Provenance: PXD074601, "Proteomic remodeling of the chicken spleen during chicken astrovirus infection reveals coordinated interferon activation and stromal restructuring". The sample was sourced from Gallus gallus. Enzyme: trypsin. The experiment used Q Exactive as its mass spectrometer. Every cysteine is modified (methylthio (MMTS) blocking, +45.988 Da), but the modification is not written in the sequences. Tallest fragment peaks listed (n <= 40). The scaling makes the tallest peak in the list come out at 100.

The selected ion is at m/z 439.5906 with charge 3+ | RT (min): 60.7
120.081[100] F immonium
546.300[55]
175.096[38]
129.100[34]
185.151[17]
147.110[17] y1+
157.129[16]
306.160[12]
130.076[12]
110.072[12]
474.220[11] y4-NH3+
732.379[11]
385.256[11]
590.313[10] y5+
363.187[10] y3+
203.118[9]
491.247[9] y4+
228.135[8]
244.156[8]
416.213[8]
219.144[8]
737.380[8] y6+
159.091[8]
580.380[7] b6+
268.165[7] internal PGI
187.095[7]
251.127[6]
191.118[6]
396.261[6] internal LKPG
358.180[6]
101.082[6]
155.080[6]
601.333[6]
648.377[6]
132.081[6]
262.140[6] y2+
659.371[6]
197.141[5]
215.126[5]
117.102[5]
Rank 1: ALKPGIFVQTDK
Reliability: almost certain
Alternatives: none
Modified residues: none | Chemical formula: C61H101N15O17 | Share of listed intensity explained: 36% | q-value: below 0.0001 | Protein: Alpha-2-macroglobulin-like protein 1 (A2ML4, A0A8V1A5K3) | Order not shown by the fragments: A1-I6